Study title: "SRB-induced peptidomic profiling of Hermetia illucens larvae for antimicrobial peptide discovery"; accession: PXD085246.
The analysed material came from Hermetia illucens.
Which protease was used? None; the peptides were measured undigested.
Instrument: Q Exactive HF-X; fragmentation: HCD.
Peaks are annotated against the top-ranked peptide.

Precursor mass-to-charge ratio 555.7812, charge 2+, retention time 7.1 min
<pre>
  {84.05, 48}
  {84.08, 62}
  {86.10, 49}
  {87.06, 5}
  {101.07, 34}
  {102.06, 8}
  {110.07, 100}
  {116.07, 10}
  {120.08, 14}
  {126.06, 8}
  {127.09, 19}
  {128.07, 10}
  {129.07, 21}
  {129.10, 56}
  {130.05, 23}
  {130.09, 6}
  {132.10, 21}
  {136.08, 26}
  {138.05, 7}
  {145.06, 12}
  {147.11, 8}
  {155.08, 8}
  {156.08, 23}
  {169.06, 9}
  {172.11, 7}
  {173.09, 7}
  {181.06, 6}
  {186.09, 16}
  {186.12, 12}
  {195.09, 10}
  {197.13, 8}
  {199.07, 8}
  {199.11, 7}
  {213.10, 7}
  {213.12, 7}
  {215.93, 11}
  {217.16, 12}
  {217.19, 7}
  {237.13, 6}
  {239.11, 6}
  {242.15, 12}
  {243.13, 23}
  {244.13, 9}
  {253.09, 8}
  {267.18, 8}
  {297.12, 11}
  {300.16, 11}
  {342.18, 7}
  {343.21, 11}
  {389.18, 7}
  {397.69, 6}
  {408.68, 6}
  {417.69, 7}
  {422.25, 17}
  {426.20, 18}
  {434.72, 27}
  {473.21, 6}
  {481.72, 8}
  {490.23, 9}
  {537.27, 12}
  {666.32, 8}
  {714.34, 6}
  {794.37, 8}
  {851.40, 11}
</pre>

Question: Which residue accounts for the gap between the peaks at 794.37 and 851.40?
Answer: With a residue mass of 57.02, glycine (G) matches the gap of 57.03.

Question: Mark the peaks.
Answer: {"84.05": "E-H2O immonium", "84.08": "K-NH3 immonium", "86.10": "L/I immonium", "101.07": "Q immonium", "102.06": "E immonium", "110.07": "H immonium", "132.10": "y1", "186.12": "b2", "242.15": "y2-H2O", "243.13": "y2-NH3", "267.18": "b3-H2O", "300.16": "y3-NH3", "389.18": "b7-NH3++", "397.69": "b7++", "417.69": "b8-NH3++", "422.25": "b4", "426.20": "b8++", "481.72": "b9-NH3++", "490.23": "b9++", "537.27": "b5", "666.32": "b6", "794.37": "b7", "851.40": "b8"}

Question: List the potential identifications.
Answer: GKVHDEQGQL - 0.99

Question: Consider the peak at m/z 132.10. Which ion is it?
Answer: m/z 132.10 represents y1, namely the last residue (L), charge 1+.

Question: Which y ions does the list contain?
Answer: y1.